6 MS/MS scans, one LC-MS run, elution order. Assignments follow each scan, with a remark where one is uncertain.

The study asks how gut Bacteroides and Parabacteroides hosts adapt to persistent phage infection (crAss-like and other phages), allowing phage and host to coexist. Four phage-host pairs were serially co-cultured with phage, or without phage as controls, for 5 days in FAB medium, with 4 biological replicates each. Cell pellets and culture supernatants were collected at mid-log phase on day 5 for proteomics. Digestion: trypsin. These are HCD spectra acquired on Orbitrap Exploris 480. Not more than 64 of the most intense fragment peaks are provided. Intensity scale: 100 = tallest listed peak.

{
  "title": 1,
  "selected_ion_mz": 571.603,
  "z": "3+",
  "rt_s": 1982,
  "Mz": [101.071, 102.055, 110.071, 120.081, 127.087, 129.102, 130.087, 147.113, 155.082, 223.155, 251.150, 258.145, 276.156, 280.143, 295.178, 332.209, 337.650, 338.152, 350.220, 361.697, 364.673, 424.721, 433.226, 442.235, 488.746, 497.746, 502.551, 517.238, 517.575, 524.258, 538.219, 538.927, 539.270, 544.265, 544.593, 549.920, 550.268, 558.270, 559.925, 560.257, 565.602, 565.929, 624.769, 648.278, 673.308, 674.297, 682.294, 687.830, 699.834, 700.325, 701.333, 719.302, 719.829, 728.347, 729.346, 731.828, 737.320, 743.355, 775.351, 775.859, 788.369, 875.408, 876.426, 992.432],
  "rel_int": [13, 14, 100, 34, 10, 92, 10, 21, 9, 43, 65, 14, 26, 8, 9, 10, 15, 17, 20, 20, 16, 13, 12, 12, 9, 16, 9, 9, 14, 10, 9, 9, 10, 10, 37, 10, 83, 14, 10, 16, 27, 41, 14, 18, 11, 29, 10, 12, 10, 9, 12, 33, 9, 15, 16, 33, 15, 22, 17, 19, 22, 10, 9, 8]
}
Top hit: HLVKEDGS(-h2o)QAQM(ox)DEK
P(correct): 50%
Could also be: HLVKE(-h2o)DGSQAQM(ox)DEK 25%; HLVKED(-h2o)GSQAQM(ox)DEK 10%
Too few site-determining ions to place the modification firmly.
Measured neutral mass: 1711.787 Da
Annotated peaks (first sequence): 147.113 [y1+] | 276.156 [y2+] | 538.219 [y4+] | 737.320 [y6+] | 682.294 [y12++] | 731.828 [y13++] | 788.369 [y14++] | 251.150 [b2+] | 350.220 [b3+] | 361.697 [b6++] | 424.721 [b8++] | 488.746 [b9++] | 129.102 [y1-H2O+] | 130.087 [y1-NH3+] | 258.145 [y2-H2O+] | 719.302 [y6-H2O+] | 699.834 [y13-CH4SO++] | 332.209 [b3-H2O+] | 295.178 [b5-H2O++] | 223.155 [a2+] | 550.268 [precursor-CH4SO+++] | 565.602 [precursor-H2O+++] | 565.929 [precursor-NH3+++] | 101.071 [imm Q] | 102.055 [imm E] | 110.071 [imm H]

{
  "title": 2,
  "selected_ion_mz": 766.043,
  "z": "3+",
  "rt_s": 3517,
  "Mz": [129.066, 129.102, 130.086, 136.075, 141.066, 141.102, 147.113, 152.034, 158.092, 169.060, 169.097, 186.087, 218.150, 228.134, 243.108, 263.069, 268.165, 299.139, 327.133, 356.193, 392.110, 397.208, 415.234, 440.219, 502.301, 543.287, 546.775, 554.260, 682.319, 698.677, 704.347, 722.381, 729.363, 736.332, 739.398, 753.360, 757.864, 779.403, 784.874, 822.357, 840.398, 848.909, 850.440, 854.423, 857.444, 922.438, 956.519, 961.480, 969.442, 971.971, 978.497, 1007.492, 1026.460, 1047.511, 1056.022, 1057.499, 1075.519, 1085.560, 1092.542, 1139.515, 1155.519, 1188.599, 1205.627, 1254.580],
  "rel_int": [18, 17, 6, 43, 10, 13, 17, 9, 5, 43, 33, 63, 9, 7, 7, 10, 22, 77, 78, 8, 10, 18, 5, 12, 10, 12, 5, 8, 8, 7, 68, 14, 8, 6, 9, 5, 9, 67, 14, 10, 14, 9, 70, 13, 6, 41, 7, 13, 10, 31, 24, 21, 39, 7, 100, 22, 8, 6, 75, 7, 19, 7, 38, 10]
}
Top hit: GQPAVFQGEKVEGN(deam)DQTISYK
P(correct): 98%
Formula: C100H154N26O36 | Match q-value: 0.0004 | Measured neutral mass: 2295.107 Da | Residues whose order the peaks leave open: G1-Q2, G8-K10, E12-G13, Q16-I18, S19-Y20
Annotated peaks: 147.113 [y1+] | 397.208 [y3+] | 739.398 [y6+] | 854.423 [y7+] | 969.442 [y8+] | 1155.519 [y10+] | 1254.580 [y11+] | 784.874 [y14++] | 848.909 [y15++] | 922.438 [y16++] | 971.971 [y17++] | 1007.492 [y18++] | 1056.022 [y19++] | 704.347 [y19+++] | 186.087 [b2+] | 129.102 [y1-H2O+] | 130.086 [y1-NH3+] | 840.398 [y15-NH3++] | 1047.511 [y19-NH3++] | 169.060 [b2-NH3+] | 158.092 [a2+] | 268.165 [internal-PAV] | 415.234 [internal-PAVF] | 136.075 [imm Y]

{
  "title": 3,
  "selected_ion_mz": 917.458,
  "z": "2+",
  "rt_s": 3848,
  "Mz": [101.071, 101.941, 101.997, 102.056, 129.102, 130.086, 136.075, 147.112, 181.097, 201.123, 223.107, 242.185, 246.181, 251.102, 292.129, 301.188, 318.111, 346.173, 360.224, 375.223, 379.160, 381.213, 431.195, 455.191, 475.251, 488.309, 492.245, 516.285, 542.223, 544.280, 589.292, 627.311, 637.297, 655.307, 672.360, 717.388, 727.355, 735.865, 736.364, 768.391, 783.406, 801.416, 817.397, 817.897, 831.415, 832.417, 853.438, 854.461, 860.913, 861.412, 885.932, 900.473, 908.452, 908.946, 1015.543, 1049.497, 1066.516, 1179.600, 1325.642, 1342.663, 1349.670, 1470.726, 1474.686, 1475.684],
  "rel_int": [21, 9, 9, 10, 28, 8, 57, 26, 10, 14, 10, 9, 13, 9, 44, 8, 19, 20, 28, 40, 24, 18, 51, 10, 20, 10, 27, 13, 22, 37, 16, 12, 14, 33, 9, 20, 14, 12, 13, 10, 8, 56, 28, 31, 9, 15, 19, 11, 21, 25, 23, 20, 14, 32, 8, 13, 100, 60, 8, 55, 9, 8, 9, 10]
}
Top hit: ISYQYIFSDKNN(deam)NVK
P(correct): 98%
Formula: C83H124N20O27 | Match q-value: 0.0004 | Measured neutral mass: 1832.901 Da | Residues whose order the peaks leave open: F7-S8
Annotated peaks: 147.112 [y1+] | 246.181 [y2+] | 360.224 [y3+] | 475.251 [y4+] | 589.292 [y5+] | 717.388 [y6+] | 832.417 [y7+] | 1066.516 [y9+] | 1179.600 [y10+] | 1342.663 [y11+] | 1470.726 [y12+] | 735.865 [y12++] | 817.397 [y13++] | 860.913 [y14++] | 201.123 [b2+] | 492.245 [b4+] | 655.307 [b5+] | 768.391 [b6+] | 1474.686 [b12+] | 129.102 [y1-H2O+] | 130.086 [y1-NH3+] | 1049.497 [y9-NH3+] | 1325.642 [y11-NH3+] | 727.355 [y12-NH3++] | 346.173 [b3-H2O+] | 637.297 [b5-H2O+] | 627.311 [a5+] | 908.452 [precursor-H2O++] | 908.946 [precursor-NH3++] | 223.107 [internal-SY-CO] | 251.102 [internal-SY] | 292.129 [internal-YQ] | 379.160 [internal-SYQ] | 455.191 [internal-YQY] | 542.223 [internal-SYQY] | 101.071 [imm Q] | 136.075 [imm Y] | 736.364 [y12++ isotope] | 817.897 [y13++ isotope] | 861.412 [y14++ isotope] | 1475.684 [b12+ isotope]

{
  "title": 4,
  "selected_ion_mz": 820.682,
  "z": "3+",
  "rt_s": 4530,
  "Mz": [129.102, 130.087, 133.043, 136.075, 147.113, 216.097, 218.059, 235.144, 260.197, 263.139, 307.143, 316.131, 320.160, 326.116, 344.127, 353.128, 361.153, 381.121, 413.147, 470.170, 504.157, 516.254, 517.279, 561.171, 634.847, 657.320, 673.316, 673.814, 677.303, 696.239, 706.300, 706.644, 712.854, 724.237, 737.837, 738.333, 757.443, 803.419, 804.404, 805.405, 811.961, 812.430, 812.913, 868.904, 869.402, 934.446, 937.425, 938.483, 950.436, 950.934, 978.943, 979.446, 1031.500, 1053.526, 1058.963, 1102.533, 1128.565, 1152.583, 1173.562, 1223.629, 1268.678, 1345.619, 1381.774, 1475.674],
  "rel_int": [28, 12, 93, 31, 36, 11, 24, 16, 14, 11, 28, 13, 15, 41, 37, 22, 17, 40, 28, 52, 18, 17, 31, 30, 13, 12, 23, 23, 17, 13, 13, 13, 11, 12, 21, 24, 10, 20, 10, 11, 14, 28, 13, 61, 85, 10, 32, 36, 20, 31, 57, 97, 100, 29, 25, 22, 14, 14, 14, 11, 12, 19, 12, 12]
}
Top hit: C(pyrocam)TVC(cam)GYVYEGDAAPEKC(cam)PLC(cam)K
P(correct): 70%
Measured neutral mass: 2459.024 Da
Annotated peaks: 147.113 [y1+] | 307.143 [y2+] | 517.279 [y4+] | 677.303 [y5+] | 805.405 [y6+] | 934.446 [y7+] | 1031.500 [y8+] | 516.254 [y8++] | 1102.533 [y9+] | 1173.562 [y10+] | 1345.619 [y12+] | 673.316 [y12++] | 737.837 [y13++] | 868.904 [y15++] | 950.436 [y16++] | 978.943 [y17++] | 1058.963 [y18++] | 344.127 [b3+] | 504.157 [b4+] | 561.171 [b5+] | 724.237 [b6+] | 129.102 [y1-H2O+] | 130.087 [y1-NH3+] | 326.116 [b3-H2O+] | 316.131 [a3+] | 218.059 [internal-C(cam)G] | 235.144 [internal-YV-CO] | 263.139 [internal-YV] | 320.160 [internal-GYV] | 361.153 [internal-TVC(cam)] | 381.121 [internal-C(cam)GY] | 133.043 [imm C(cam)] | 136.075 [imm Y] | 673.814 [y12++ isotope] | 738.333 [y13++ isotope] | 869.402 [y15++ isotope] | 950.934 [y16++ isotope] | 979.446 [y17++ isotope]

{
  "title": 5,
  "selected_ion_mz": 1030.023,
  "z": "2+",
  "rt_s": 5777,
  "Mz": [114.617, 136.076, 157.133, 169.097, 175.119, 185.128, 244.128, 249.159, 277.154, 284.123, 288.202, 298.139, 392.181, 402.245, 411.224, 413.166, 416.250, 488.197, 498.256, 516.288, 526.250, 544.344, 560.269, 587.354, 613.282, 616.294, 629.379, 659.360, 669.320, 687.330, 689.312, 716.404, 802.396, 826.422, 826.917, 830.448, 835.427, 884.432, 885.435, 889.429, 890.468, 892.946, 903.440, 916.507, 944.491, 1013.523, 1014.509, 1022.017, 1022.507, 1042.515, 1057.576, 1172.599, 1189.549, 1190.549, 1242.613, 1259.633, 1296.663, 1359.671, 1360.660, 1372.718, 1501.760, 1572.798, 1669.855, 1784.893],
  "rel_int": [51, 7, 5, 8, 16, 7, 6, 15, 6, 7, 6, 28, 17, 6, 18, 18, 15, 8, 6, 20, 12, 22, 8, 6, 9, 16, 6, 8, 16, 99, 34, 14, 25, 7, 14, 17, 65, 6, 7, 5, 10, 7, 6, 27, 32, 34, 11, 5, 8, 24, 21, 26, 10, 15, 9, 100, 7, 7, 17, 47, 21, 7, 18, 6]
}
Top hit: AIIDSSLGIM(ox)PENN(deam)GEIIR
P(correct): 75%
Could also be: AIIDSSLGIM(ox)PEN(deam)NGEIIR 10%
Too few site-determining ions to place the modification firmly.
Measured neutral mass: 2058.031 Da
Annotated peaks (first sequence): 175.119 [y1+] | 288.202 [y2+] | 587.354 [y5+] | 1042.515 [y9+] | 1189.549 [y10+] | 185.128 [b2+] | 157.133 [a2+]

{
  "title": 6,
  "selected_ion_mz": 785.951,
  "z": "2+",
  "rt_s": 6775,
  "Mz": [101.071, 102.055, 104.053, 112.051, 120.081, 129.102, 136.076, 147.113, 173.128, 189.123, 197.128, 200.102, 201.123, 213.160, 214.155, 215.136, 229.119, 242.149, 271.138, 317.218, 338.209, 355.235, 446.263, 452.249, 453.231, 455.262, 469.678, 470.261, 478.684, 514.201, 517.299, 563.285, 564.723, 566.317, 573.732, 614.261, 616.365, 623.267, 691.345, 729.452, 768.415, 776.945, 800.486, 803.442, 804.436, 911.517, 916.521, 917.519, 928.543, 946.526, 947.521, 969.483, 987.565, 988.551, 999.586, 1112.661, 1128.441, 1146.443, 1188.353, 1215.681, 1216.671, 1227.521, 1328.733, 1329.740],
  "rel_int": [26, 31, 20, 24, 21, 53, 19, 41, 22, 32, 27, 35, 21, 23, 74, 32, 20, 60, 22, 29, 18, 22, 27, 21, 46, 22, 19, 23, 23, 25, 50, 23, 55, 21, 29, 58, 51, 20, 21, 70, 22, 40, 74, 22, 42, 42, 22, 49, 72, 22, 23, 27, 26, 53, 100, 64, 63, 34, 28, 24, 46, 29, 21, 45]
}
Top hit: QLIDLALLQN(deam)GMLK
P(correct): 85%
Formula: C70H123N17O21S | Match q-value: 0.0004 | Measured neutral mass: 1569.887 Da | Residues whose order the peaks leave open: Q1-L2, N10-L13
Annotated peaks: 147.113 [y1+] | 563.285 [y5+] | 691.345 [y6+] | 804.436 [y7+] | 917.519 [y8+] | 988.551 [y9+] | 1216.671 [y11+] | 1329.740 [y12+] | 242.149 [b2+] | 355.235 [b3+] | 470.261 [b4+] | 129.102 [y1-H2O+] | 338.209 [b3-NH3+] | 452.249 [b4-H2O+] | 453.231 [b4-NH3+] | 566.317 [b5-NH3+] | 101.071 [a1+] | 214.155 [a2+] | 776.945 [precursor-H2O++] | 104.053 [imm M]